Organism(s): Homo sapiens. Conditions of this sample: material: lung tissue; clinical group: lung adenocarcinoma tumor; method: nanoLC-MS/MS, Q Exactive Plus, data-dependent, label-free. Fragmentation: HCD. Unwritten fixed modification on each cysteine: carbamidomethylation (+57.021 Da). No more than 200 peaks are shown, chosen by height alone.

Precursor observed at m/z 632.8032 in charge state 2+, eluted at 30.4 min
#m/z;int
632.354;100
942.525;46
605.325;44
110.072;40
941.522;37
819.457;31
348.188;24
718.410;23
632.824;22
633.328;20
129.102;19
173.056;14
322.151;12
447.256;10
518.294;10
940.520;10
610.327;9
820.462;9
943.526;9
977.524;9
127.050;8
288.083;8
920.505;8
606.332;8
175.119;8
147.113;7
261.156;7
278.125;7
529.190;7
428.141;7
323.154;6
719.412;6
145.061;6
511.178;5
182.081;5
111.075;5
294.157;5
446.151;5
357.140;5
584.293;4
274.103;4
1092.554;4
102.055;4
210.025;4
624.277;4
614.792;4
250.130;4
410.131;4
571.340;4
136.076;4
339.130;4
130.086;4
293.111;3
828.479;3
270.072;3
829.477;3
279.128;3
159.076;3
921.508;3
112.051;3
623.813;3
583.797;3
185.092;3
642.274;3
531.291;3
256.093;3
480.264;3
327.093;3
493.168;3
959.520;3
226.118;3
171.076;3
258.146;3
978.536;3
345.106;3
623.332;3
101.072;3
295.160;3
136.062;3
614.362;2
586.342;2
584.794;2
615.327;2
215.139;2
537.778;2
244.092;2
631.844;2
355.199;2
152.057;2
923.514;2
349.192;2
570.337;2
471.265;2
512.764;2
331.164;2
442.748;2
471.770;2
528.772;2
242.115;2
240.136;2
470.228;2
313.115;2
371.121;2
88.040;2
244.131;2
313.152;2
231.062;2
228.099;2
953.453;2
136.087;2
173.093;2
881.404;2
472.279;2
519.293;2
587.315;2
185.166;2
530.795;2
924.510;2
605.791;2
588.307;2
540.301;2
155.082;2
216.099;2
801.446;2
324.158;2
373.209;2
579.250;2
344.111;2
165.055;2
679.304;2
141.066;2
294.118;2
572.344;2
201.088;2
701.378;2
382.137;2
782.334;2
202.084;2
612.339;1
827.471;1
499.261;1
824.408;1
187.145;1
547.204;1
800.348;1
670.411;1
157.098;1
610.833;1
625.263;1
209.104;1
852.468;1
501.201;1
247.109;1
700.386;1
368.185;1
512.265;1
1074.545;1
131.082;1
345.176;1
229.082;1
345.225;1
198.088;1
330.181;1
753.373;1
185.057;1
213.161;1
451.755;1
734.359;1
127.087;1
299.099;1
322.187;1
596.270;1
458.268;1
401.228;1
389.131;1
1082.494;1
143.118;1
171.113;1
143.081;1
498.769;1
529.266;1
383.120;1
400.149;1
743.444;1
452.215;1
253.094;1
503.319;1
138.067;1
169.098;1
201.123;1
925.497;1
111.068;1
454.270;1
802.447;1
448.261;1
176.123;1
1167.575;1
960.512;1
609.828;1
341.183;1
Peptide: GDN[+0.9840]GTTISAVSNK, probability 99%
Formula: C50H85N15O23
Monoisotopic mass: 1263.5943 Da
Precursor error: -1.9 ppm
Share of listed intensity explained: 38%
Backbone bonds with an ion: 11 of 12
Taxon: Homo sapiens
Observed mass: 1263.592 Da
Order taken from the database: G1-D2
Peaks accounted for:
y1	147.113
y2	261.156
y3	348.188
y4	447.256
y5	518.294
y6	605.325
y7	718.410
y8	819.457
y9	920.505
y10	977.524
y11	1092.554
b2	173.056
b3	288.083
b4	345.106
b5	446.151
b6	547.204
y1-H2O	129.102
y1-NH3	130.086
y2-NH3	244.131
y3-H2O	330.181
y3-NH3	331.164
y6-H2O	587.315
y7-NH3	701.378
y8-H2O	801.446
y8-H2O²⁺	401.228
y9-H2O²⁺	451.755
y10-H2O	959.520
y10-H2O²⁺	480.264
y11-H2O	1074.545
y11-H2O²⁺	537.778
b3-H2O	270.072
b4-H2O	327.093
b5-H2O	428.141
b6-H2O	529.190
b7-H2O	642.274
b9-H2O	800.348
a2	145.061
internal-GT-CO	131.082
internal-GT-H2O	141.066
internal-AV-CO	143.118
internal-GT	159.076
internal-AV	171.113
internal-TI-CO	187.145
internal-IS	201.123
internal-SN	202.084
internal-TI	215.139
internal-DN[+0.9840]	231.062
internal-SAV-H2O	240.136
internal-N[+0.9840]GT-H2O	256.093
internal-SAV	258.146
internal-N[+0.9840]GT	274.103
internal-SAVS	345.176
internal-GTTI	373.209
internal-DN[+0.9840]GT	389.131
immonium D	88.040
y3 isotope	349.192
y4 isotope	448.261
y5 isotope	519.293
y6 isotope	606.332
y7 isotope	719.412
y8-H2O isotope	802.447
y8 isotope	820.462
y9 isotope	921.508
y10 isotope	978.536